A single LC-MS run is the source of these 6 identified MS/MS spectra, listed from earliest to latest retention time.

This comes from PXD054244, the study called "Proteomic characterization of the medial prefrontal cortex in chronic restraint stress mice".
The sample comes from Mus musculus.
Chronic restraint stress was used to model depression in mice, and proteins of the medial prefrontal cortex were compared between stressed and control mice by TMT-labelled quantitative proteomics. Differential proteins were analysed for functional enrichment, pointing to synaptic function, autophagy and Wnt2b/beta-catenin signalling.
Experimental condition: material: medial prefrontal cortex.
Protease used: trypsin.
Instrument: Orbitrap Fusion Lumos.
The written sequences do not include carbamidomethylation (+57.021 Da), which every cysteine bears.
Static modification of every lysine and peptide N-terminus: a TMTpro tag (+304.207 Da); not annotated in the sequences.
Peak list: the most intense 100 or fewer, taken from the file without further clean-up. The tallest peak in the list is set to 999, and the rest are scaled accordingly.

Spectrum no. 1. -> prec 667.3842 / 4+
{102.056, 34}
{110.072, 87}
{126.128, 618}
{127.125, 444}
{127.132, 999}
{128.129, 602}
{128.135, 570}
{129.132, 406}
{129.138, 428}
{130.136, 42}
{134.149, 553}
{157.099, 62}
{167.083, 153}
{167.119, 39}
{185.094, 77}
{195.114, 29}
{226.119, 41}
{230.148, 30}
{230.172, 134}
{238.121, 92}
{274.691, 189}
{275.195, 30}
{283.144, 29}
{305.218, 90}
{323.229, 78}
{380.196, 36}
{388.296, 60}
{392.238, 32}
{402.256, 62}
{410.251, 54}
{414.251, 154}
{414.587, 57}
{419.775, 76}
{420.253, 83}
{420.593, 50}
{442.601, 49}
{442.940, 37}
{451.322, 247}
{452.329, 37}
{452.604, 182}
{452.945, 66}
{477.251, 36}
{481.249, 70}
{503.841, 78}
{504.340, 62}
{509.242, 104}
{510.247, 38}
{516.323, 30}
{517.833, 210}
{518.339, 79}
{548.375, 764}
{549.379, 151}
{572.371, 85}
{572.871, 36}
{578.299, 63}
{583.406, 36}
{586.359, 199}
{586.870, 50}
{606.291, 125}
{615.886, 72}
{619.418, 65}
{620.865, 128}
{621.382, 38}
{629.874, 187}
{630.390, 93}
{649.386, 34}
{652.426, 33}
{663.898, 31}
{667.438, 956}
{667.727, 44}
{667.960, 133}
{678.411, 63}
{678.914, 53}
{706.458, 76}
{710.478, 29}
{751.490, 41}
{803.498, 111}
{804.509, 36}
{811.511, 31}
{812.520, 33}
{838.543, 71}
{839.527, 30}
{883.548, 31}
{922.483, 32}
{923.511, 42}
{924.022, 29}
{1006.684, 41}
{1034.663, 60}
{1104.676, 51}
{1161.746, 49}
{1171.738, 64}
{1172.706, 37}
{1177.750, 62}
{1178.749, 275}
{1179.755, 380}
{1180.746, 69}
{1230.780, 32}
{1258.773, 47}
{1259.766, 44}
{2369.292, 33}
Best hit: ESGEVFSIIQEYKPK (prob. 0.90)
Molecular formula: C104[13C]21H199N21[15N]6O35; Precursor error: -2.7 ppm; Cleavages seen: 3 of 14; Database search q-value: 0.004
Ion assignments:
  127.132 reporter
  548.375 y2+
  126.128 reporter
  128.129 reporter
  128.135 reporter
  134.149 reporter
  127.125 reporter
  129.138 reporter
  129.132 reporter
  451.322 y1+
  274.691 y2++
  549.379 y2+ 13C
  572.371 y4++
  130.136 reporter
  452.329 y1+ 13C
  572.871 y4++ 13C
  102.056 immonium E
  275.195 y2++ 13C

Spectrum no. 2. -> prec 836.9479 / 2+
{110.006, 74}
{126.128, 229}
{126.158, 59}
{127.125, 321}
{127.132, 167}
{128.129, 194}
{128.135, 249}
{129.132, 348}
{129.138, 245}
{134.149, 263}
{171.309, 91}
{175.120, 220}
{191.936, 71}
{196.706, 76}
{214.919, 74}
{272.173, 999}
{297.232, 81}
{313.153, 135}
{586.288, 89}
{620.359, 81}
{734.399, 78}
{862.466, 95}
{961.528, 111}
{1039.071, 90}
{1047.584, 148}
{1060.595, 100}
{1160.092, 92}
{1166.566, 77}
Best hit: SVENQVVPEDPR (prob. 0.99)
Molecular formula: C65[13C]7H118N18[15N]2O25; Precursor error: +3.6 ppm; Cleavages seen: 7 of 11; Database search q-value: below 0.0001
Ion assignments:
  272.173 y2+
  129.132 reporter
  127.125 reporter
  134.149 reporter
  128.135 reporter
  129.138 reporter
  126.128 reporter
  175.120 y1+
  128.129 reporter
  127.132 reporter
  961.528 b6+
  1060.595 b7+
  862.466 b5+
  620.359 b3+
  734.399 b4+

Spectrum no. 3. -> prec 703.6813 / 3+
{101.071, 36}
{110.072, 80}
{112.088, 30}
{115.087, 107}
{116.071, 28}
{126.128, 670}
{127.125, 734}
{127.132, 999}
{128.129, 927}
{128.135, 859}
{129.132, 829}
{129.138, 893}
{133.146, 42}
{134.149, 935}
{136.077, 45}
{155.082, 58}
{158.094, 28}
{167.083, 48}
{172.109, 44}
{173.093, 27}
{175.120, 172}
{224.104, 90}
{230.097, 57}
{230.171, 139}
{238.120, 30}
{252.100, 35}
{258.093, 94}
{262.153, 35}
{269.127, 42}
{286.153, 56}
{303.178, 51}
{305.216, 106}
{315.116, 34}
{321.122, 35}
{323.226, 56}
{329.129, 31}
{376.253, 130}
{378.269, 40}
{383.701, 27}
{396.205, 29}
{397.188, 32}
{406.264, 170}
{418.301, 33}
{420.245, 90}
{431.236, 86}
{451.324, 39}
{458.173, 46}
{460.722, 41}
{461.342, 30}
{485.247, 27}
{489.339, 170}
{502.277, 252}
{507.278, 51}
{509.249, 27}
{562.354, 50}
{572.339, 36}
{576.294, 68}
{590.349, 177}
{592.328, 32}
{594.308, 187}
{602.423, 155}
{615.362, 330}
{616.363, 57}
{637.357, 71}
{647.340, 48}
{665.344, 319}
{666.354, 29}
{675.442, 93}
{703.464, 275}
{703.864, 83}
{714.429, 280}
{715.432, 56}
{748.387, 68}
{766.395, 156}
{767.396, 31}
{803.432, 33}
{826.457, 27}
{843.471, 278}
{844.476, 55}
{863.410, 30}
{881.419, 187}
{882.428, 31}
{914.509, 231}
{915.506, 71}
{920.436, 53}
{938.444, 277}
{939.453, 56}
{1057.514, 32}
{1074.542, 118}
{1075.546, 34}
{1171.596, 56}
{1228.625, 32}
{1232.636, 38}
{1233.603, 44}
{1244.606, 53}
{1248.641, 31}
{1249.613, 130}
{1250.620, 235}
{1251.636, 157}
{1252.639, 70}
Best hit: DSSATDGPCAEVLAQQR (prob. 0.99)
Molecular formula: C79[13C]7H142N24[15N]2O33S; Precursor error: +4.4 ppm; Cleavages seen: 16 of 16; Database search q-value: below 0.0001
Ion assignments:
  127.132 reporter
  134.149 reporter
  128.129 reporter
  129.138 reporter
  128.135 reporter
  129.132 reporter
  127.125 reporter
  126.128 reporter
  615.362 y5+
  665.344 b4+
  714.429 y6+
  843.471 y7+
  938.444 b7+
  502.277 y4+
  914.509 y8+
  594.308 b3+
  881.419 b6+
  175.120 y1+
  766.395 b5+
  1074.542 y9+
  305.216 whole tag
  258.093 int PC
  420.245 b1+
  431.236 y3+
  915.506 y8+ 13C
  576.294 b3-H2O+
  748.387 b5-H2O+
  155.082 int GP
  616.363 y5+ 13C
  230.097 int PC-CO
  1171.596 y10+
  286.153 y2-NH3+
  715.432 y6+ 13C
  939.453 b7+ 13C
  844.476 y7+ 13C
  920.436 b7-H2O+
  507.278 b2+
  303.178 y2+
  647.340 b4-H2O+
  458.173 int PCAE
  133.146 reporter
  101.071 immonium Q
  1075.546 y9+ 13C
  315.116 int GPC
  1228.625 y11+
  1057.514 y9-NH3+
  767.396 b5+ 13C
  882.428 b6+ 13C
  329.129 int PCA
  112.088 immonium R-NH3
  863.410 b6-H2O+
  158.094 y1-NH3+
  485.247 y4-NH3+
  826.457 y7-NH3+
  173.093 int AT

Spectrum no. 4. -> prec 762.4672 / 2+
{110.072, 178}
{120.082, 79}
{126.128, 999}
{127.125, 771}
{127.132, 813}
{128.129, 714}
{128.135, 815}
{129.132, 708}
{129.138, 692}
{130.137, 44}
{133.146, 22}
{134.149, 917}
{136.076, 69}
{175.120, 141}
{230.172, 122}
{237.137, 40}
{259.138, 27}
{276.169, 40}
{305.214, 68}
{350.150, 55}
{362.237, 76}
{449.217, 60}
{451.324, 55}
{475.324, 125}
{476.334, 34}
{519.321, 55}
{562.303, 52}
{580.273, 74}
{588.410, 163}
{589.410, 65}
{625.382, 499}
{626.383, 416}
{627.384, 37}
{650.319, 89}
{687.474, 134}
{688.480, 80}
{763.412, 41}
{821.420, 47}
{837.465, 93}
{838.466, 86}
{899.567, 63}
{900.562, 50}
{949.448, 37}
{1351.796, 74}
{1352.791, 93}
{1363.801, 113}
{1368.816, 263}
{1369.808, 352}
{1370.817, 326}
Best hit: GLLVPDHVITR (prob. 0.99)
Molecular formula: C63[13C]7H119N17[15N]2O18; Precursor error: +2.8 ppm; Cleavages seen: 7 of 10; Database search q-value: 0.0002
Ion assignments:
  126.128 reporter
  134.149 reporter
  128.135 reporter
  127.132 reporter
  127.125 reporter
  128.129 reporter
  129.132 reporter
  129.138 reporter
  625.382 y5+
  626.383 y5+ 13C
  110.072 immonium H
  588.410 b3+
  175.120 y1+
  687.474 b4+
  475.324 b2+
  837.465 y7+
  838.466 y7+ 13C
  688.480 b4+ 13C
  362.237 b1+
  589.410 b3+ 13C
  899.567 b6+
  449.217 int VPDH
  350.150 int PDH
  562.303 int PDHVI
  130.137 reporter
  237.137 int HV
  276.169 y2+
  627.384 y5+ 13C2
  259.138 y2-NH3+
  133.146 reporter

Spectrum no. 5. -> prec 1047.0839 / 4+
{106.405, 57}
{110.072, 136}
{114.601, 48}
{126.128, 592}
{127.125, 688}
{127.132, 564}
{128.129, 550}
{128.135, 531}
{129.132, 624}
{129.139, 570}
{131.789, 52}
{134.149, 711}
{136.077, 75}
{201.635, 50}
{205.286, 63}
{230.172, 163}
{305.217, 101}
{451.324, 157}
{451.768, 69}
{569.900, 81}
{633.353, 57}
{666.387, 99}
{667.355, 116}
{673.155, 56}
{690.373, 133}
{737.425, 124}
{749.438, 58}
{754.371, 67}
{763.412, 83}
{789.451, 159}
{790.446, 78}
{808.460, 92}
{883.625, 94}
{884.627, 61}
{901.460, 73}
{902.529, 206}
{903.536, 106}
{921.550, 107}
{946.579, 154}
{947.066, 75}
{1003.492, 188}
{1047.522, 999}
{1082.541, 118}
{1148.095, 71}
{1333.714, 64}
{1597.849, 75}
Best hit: QAEGVLSSQEYVLSHTEMPGTLQAADAAIKK (prob. 0.90)
Molecular formula: C165[13C]21H305N41[15N]6O58S; Precursor error: +10.9 ppm; Cleavages seen: 9 of 30; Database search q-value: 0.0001
Ion assignments:
  134.149 reporter
  127.125 reporter
  129.132 reporter
  126.128 reporter
  129.139 reporter
  127.132 reporter
  128.129 reporter
  128.135 reporter
  902.529 b6+
  789.451 b5+
  451.324 y1+
  946.579 y13++
  110.072 immonium H
  690.373 b4+
  903.536 b6+ 13C
  305.217 whole tag
  883.625 y2+
  569.900 y5++
  136.077 immonium Y
  1333.714 b10+
  884.627 y2+ 13C
  633.353 b3+

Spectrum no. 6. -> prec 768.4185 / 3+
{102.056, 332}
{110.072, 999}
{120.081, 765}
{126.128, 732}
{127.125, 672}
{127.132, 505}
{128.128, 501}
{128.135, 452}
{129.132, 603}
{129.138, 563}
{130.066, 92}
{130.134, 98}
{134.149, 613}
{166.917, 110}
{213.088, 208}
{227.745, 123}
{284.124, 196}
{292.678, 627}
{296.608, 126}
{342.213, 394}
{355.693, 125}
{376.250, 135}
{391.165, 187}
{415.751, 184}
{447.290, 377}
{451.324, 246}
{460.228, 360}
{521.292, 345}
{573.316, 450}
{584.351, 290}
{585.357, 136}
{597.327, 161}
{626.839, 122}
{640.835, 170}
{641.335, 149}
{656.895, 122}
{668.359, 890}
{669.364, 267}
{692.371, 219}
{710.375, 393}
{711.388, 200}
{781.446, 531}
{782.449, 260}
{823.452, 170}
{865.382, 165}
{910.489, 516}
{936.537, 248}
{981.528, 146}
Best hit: TDFLEATGLDLLHLGNNR (prob. 0.99)
Molecular formula: C95[13C]7H164N26[15N]2O32; Precursor error: +4.1 ppm; Cleavages seen: 10 of 17; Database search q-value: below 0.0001
Ion assignments:
  110.072 immonium H
  668.359 b3+
  120.081 immonium F
  126.128 reporter
  127.125 reporter
  134.149 reporter
  129.132 reporter
  129.138 reporter
  781.446 b4+
  910.489 b5+
  127.132 reporter
  128.128 reporter
  128.135 reporter
  573.316 y5+
  710.375 y6+
  460.228 y4+
  521.292 b2+
  102.056 immonium E
  669.364 b3+ 13C
  782.449 b4+ 13C
  936.537 y8+
  823.452 y7+
  981.528 b6+
  355.693 y6++
  130.134 reporter